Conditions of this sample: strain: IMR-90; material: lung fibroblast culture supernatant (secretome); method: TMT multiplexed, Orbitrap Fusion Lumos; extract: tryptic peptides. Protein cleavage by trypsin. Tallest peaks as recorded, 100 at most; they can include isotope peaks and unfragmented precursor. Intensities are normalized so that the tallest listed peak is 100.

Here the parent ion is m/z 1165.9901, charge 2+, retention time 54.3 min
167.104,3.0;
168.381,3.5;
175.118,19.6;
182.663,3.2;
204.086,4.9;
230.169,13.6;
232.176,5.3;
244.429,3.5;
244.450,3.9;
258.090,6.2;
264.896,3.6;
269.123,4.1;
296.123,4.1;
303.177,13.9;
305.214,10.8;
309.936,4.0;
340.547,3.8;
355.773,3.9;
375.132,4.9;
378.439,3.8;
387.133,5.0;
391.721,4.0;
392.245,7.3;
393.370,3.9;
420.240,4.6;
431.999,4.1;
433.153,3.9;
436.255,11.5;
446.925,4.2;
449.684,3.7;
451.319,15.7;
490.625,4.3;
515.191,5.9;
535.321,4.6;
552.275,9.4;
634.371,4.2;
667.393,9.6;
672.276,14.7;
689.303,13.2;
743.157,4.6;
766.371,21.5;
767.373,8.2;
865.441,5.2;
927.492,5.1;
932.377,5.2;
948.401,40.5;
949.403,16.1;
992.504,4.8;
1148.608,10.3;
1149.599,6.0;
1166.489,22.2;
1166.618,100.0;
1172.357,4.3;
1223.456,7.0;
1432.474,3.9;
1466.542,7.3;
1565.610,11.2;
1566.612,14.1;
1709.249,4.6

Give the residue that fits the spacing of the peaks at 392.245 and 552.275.
Difference 160.030, in line with cysteine (C) with carbamidomethylation (residue mass 160.031).

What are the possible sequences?
(+304.21)-SC(+57.02)VDVNEC(+57.02)DMGAPC(+57.02)EQR
Confidence: confident, 99%
Competing matches: none found

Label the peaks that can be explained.
175.118 is y1, 258.090 is internal-PC(+57.02), 303.177 is y2, 305.214 is cleaved tag, 375.132 is internal-C(+57.02)VD, 387.133 is internal-PC(+57.02)E, 392.245 is b1, 515.191 is internal-PC(+57.02)EQ, 552.275 is b2, 672.276 is y5-NH3, 689.303 is y5, 766.371 is b4, 767.373 is b4 M+1, 865.441 is b5, 948.401 is y8, 949.403 is y8 M+1, 1223.456 is y10, 1466.542 is y12, 1565.610 is y13, 1566.612 is y13 M+1

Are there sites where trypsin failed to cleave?
None.

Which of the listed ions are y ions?
y1, y2, y5, y8, y10, y12 and y13.